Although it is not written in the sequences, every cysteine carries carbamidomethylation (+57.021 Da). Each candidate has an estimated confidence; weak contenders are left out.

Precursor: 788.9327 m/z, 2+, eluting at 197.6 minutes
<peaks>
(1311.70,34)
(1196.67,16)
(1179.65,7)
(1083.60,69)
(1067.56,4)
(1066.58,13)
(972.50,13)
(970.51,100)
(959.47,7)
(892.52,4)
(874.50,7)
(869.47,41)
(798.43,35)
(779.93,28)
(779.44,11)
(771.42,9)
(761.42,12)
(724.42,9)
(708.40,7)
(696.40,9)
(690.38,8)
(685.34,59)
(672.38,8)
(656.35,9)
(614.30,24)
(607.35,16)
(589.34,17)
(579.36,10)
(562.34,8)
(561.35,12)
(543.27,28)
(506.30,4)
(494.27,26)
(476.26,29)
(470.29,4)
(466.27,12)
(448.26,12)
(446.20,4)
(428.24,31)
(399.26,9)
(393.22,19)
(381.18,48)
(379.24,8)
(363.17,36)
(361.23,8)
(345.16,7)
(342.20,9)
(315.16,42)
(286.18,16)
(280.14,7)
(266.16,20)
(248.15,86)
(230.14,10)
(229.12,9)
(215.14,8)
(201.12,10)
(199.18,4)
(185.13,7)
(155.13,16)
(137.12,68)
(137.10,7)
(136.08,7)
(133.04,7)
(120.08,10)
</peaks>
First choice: HAGDLLTALYFISR (0.60)
Interpreted peaks:
<peaks>
(1311.70,34) none
(1196.67,16) none
(1179.65,7) none
(1083.60,69) none
(1067.56,4) none
(1066.58,13) y9-NH3
(972.50,13) none
(970.51,100) none
(959.47,7) none
(892.52,4) none
(874.50,7) b9-H2O
(869.47,41) none
(798.43,35) none
(779.93,28) precursor-H2O²⁺
(779.44,11) none
(771.42,9) none
(761.42,12) none
(724.42,9) none
(708.40,7) none
(696.40,9) none
(690.38,8) none
(685.34,59) none
(672.38,8) none
(656.35,9) none
(614.30,24) none
(607.35,16) none
(589.34,17) none
(579.36,10) none
(562.34,8) none
(561.35,12) none
(543.27,28) none
(506.30,4) none
(494.27,26) none
(476.26,29) none
(470.29,4) none
(466.27,12) none
(448.26,12) none
(446.20,4) none
(428.24,31) none
(399.26,9) none
(393.22,19) none
(381.18,48) none
(379.24,8) none
(363.17,36) none
(361.23,8) none
(345.16,7) none
(342.20,9) none
(315.16,42) none
(286.18,16) none
(280.14,7) none
(266.16,20) none
(248.15,86) none
(230.14,10) none
(229.12,9) none
(215.14,8) none
(201.12,10) none
(199.18,4) none
(185.13,7) none
(155.13,16) none
(137.12,68) none
(137.10,7) none
(136.08,7) immonium Y
(133.04,7) none
(120.08,10) immonium F
</peaks>

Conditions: Organism of origin: Homo sapiens. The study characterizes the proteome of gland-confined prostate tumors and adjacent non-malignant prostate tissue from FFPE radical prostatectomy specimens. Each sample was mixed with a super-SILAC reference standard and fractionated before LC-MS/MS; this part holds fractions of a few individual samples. Fragmented by HCD.